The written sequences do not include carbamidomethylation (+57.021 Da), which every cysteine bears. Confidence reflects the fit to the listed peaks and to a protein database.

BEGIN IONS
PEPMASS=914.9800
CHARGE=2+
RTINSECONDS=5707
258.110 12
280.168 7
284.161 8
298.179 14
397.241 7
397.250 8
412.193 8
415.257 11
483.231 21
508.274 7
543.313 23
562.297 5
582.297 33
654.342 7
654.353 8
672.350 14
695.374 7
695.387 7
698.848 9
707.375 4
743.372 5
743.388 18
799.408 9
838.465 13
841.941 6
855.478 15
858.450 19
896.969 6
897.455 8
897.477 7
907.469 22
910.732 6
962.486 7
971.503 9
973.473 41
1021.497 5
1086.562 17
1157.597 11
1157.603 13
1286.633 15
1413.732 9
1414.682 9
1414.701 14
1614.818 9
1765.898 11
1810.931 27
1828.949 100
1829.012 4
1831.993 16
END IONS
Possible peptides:
  ITTVQEAIDYIVAHQQ - 99%
Mods: none; Molecular formula: C81H129N21O27; Calculated mass: 1827.9367 Da; Precursor error: +4.8 ppm; Share of listed intensity explained: 67%; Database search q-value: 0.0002; Observed mass: 1827.945 Da; Order not shown by the fragments: I1-T2, T3-V4, H14-Q15
Interpreted peaks: 412.193 y3+, 483.231 y4+, 582.297 y5+, 695.387 y6+, 858.450 y7+, 973.473 y8+, 1086.562 y9+, 1157.597 y10+, 1286.633 y11+, 1414.701 y12+, 1614.818 y14+, 415.257 b4+, 543.313 b5+, 672.350 b6+, 743.388 b7+, 971.503 b9+, 841.941 b15++, 258.110 y2-NH3+, 698.848 y12-H2O++, 799.408 y14-NH3++, 298.179 b3-H2O+, 397.241 b4-H2O+, 654.342 b6-H2O+, 838.465 b8-H2O+, 1828.949 parent+

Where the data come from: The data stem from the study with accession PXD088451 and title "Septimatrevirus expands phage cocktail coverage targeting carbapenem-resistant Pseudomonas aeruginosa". The enzyme used for digestion was trypsin. Which instrument? timsTOF HT.